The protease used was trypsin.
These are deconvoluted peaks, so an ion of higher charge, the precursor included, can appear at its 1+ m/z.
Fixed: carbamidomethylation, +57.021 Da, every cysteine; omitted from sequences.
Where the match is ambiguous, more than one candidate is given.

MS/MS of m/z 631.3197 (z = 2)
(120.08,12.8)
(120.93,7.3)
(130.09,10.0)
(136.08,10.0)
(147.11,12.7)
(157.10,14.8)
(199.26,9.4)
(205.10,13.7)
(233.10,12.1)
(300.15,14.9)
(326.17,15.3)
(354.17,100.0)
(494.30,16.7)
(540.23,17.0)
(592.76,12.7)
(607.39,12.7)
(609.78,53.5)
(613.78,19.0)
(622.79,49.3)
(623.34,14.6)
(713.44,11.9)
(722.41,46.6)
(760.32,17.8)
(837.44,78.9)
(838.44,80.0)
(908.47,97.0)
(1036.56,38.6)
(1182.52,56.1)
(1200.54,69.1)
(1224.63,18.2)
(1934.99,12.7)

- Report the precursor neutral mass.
  The expression (m/z − 1.00728) × 2 evaluates to 1260.625 Da.

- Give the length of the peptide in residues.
  Residues: 11.

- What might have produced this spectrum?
  [Gln->pyro-Glu]-QELADVETFVK 0.99

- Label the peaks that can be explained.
  y1 (147.11), y4 (494.30), y5 (623.34), y6 (722.41), y7 (837.44), y8 (908.47), b3 (354.17), b5 (540.23), y1-NH3 (130.09), a3 (326.17), F immonium (120.08), y7 13C (838.44)